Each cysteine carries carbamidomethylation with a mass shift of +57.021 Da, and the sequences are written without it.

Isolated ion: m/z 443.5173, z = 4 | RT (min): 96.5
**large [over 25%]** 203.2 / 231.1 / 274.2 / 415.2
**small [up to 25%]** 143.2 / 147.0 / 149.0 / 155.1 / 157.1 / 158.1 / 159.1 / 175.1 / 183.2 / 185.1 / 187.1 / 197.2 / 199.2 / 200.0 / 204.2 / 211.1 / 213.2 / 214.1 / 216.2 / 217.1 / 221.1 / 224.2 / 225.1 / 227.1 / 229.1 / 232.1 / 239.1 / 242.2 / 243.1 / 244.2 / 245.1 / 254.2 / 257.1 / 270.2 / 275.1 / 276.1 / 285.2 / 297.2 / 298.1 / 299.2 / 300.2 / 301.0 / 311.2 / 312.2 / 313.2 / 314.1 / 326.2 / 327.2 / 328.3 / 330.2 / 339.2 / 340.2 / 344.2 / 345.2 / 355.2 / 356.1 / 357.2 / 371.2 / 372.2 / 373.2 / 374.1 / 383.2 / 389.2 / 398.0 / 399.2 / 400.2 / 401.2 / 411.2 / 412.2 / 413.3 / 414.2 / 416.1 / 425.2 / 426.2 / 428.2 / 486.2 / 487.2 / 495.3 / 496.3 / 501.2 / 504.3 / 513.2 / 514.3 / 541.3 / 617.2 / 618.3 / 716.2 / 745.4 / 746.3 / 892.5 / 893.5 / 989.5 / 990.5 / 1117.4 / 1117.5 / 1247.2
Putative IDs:
* KIDAIIKPFKLDDVR	almost certain
Mods: none; Bonds covered: 12 of 14; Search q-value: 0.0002; Source protein: Nitrogen regulatory protein P-II 1 (glnB, P0A9Z3); Residues: 3-17; Taxon: Escherichia coli; Measured neutral mass: 1770.040 Da
Annotated peaks: 157.1: y1-H2O, 158.1: y1-NH3, 175.1: y1, 224.2: b2-H2O, 225.1: b2-NH3, 242.2: b2, 257.1: y2-NH3, 274.2: y2, 340.2: b3-NH3, 371.2: y3-H2O, 389.2: y3, 411.2: b4-NH3 or y10^3, 428.2: b4, 495.3: y8^2, 504.3: y4, 541.3: b5, 617.2: y5, 618.3: y5+i, 745.4: y6, 746.3: y6+i, 892.5: y7, 893.5: y7+i, 989.5: y8, 990.5: y8+i, 1117.5: y9

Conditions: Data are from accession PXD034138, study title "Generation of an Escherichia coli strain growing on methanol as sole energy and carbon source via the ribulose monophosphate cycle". The biological material was derived from Escherichia coli. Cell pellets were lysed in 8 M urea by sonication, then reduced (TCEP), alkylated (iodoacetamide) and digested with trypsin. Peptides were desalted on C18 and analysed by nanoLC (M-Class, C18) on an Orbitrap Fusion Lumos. Sample conditions: material: cells. Protease: trypsin. The measurements were made on Orbitrap Fusion Lumos. Fragments were measured at unit resolution, so match them within 0.5 m/z.